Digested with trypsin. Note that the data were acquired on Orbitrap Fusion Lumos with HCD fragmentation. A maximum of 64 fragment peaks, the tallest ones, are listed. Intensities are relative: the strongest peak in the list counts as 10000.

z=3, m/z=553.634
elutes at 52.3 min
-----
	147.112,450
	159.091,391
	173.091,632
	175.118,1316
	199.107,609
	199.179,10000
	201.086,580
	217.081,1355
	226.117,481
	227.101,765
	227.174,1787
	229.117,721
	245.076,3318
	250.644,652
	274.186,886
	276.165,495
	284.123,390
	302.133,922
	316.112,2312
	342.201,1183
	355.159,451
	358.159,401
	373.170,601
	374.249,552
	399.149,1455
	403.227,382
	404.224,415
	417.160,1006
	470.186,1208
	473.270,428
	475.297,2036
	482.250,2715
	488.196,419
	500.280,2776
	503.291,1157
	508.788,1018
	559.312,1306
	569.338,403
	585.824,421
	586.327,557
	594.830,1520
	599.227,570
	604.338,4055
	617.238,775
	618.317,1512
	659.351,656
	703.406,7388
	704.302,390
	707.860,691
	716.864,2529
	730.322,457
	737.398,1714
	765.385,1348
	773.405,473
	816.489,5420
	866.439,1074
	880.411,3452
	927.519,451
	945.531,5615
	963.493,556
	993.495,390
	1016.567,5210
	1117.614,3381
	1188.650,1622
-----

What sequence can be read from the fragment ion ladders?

Neutral mass 1657.880 Da (precursor m/z 553.634, 3+).

y ladder (C-terminus first), start = water + proton (19.018):
y1 175.118: +156.100 = R
y3 374.249: +199.131 = a gap that may be A + K (this step gives no order)
y4 475.297: +101.048 = T
y5 604.338: +129.041 = E
y6 703.406: +99.068 = V
y7 816.489: +113.083 = L/I
y8 945.531: +129.042 = E
y9 1016.567: +71.036 = A
y10 1117.614: +101.047 = T
y11 1188.650: +71.036 = A
MH+ exceeds the last y ion by 470.24, corresponding to a gap of unknown composition

b series, N-terminal end first, starting from the mass of a proton (1.007):
b2 227.174: +226.167 = a mass that would fit L/I + L/I
b3 342.201: +115.027 = D

Joining the ladders at b 342.201 and y 1188.650: 129.04 = a mass that would fit E

These singly charged ions give only part of the sequence: {226.167}D{129.04}ATAELVET{199.131}R. L stands for leucine or isoleucine, which have the same mass.

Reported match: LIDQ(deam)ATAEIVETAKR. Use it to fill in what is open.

LI accounts for the 226.167 gap (calc. 226.168).
Q(deam) accounts for the 129.04 gap (calc. 129.043).
AK accounts for the 199.131 gap (calc. 199.132).
Its calculated mass is 1657.889 Da, and the precursor gives 1657.880.

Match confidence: secure, 99%
Ion assignments:
* 199.179 = a_2
* 703.406 = y_6
* 945.531 = y_8
* 816.489 = y_7
* 1016.567 = y_9
* 604.338 = y_5
* 1117.614 = y_10
* 245.076 = int DQ(deam)
* 716.864 = y_13++
* 316.112 = int DQ(deam)A
* 475.297 = y_4
* 227.174 = b_2
* 1188.650 = y_11
* 594.830 = y_11++
* 217.081 = int DQ(deam)-CO
* 175.118 = y_1
* 559.312 = y_10++
* 342.201 = b_3
* 508.788 = y_9++
* 417.160 = int DQ(deam)AT
* 302.133 = int Q(deam)AT
* 229.117 = int ID
* 707.860 = y_13-H2O++
* 659.351 = y_12++
* 173.091 = int AT
* 373.170 = int Q(deam)ATA
* 201.086 = int Q(deam)A
* 586.327 = y_5-H2O
* 374.249 = y_3
* 773.405 = y_14++
* 927.519 = y_8-H2O
* 473.270 = y_8++
* 585.824 = y_11-H2O++
* 358.159 = int IDQ(deam)
* 284.123 = int Q(deam)AT-H2O